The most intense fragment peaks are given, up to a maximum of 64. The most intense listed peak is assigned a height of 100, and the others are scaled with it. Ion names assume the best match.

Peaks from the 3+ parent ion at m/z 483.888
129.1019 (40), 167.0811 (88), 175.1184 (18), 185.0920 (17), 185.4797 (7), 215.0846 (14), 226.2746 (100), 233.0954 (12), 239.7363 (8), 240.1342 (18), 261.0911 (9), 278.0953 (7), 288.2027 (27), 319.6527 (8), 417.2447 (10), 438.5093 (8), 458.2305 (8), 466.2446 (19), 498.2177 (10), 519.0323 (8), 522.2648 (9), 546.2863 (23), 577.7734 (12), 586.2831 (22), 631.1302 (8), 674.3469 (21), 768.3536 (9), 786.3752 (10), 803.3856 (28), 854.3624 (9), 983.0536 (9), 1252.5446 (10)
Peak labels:
175.1184,y(1) +R
288.2027,y(2) +L
417.2447,y(3) +E
546.2863,y(4) +E
674.3469,y(5) +Q
803.3856,y(6) +E
466.2446,y(7) 2+ +K
261.0911,b(2) +EM
586.2831,y(9)-H2O 2+
233.0954,a(2)
Top candidate: EMEEKEQEELR
Probability correct: 0.99
Could also be: none close
Monoisotopic mass: 1448.6453 Da
Explained intensity: 31%
Bonds covered: 8 of 10
Protein: Eukaryotic translation initiation factor 3 subunit A (CHLRE_13g564250v5, A0A2K3CZ51)
Location: 639-649

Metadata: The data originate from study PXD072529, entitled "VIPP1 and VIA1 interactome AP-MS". The study's record names Synechocystis sp. PCC 6803 and Chlamydomonas reinhardtii. Conditions of this sample: extract: co-immunoprecipitation eluate, in-gel trypsin digest. Enzymatic digestion was performed using trypsin. Peptides were fragmented with HCD.